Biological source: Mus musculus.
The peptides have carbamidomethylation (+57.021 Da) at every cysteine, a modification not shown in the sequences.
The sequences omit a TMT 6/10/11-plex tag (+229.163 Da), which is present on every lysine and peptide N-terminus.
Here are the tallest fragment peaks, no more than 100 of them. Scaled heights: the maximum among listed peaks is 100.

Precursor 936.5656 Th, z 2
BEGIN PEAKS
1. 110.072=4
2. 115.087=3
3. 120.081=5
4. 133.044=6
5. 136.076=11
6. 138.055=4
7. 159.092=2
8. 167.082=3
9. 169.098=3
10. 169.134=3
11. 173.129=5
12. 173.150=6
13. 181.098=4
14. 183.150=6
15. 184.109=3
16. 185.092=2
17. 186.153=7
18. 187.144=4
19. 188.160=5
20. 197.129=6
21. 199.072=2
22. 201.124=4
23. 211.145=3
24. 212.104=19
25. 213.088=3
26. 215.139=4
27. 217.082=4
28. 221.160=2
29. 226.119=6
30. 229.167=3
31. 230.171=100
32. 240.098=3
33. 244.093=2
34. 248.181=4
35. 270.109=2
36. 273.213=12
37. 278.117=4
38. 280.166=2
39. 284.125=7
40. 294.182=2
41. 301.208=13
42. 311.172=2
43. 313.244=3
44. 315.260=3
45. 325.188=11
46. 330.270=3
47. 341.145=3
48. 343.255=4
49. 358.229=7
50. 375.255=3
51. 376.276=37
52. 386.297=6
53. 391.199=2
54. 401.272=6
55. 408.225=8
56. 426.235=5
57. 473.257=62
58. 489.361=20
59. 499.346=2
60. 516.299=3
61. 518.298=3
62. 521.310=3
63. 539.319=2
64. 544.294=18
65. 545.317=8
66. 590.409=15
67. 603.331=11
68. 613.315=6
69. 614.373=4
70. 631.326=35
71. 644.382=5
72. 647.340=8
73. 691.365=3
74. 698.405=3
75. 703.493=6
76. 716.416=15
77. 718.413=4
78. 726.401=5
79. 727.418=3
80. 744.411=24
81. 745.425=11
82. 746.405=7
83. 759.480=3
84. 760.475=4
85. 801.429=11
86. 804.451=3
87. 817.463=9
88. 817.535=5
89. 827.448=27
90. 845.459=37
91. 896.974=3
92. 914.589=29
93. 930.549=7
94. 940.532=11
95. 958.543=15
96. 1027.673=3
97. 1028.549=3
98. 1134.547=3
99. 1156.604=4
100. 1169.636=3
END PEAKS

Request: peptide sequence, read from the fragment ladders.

The neutral mass of the precursor (m/z 936.5656, 2+) is 1871.117 Da.

y series read C-terminus first; origin at water plus a proton (19.018):
y1 376.276: +357.258 = K(+229.16)
y2 489.361: +113.085 = L/I
y3 590.409: +101.048 = T
y4 703.493: +113.084 = L/I
y5 817.535: +114.042 = N
y6 914.589: +97.054 = P
y7 1027.673: +113.084 = L/I
From the last y ion up to MH+: 844.45 = a gap (residues unknown)

The b series is read from the N-terminus and starts from a proton (1.007):
b1 301.208: +300.201 = A with the terminal +229.16
b2 358.229: +57.021 = G
b3 473.257: +115.028 = maybe D
b4 544.294: +71.037 = A
b5 631.326: +87.032 = S
b6 744.411: +113.085 = L/I
b7 845.459: +101.048 = T
b8 958.543: +113.084 = L/I
b10 1169.636: +211.093 = a gap consistent with N + P

Partial sequence: AG{115.028}ASLTLPNLTLK. L stands for leucine or isoleucine, which have the same mass.

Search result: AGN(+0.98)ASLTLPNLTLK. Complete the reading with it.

- N(+0.98): calculated 115.027, observed 115.028
Whole peptide: calculated 1871.113 Da, measured 1871.117.

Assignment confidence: secure, 99%
Fragment matches: y1 (376.276), y2 (489.361), y3 (590.409), y4 (703.493), y5 (817.535), y6 (914.589), y7 (1027.673), b1 (301.208), b2 (358.229), b3 (473.257), b4 (544.294), b5 (631.326), b6 (744.411), b7 (845.459), b8 (958.543), b10 (1169.636), b5-18 (613.315), b6-18 (726.401), b7-18 (827.448), b8-18 (940.532), a1 (273.213), a4 (516.299), a5 (603.331), a6 (716.416), a7 (817.463), a8 (930.549), SL-28 internal (173.129), LP-28 internal (183.150), PN-28 internal (184.109), LT-28 internal (187.144), LT-18 internal (197.129), SL internal (201.124), LP internal (211.145), PN internal (212.104), LT internal (215.139), GN(+0.98)A internal (244.093), LPN internal (325.188), TLPN internal (426.235), PNLTL internal (539.319), tag ion (230.171), b6 M+1 (745.425)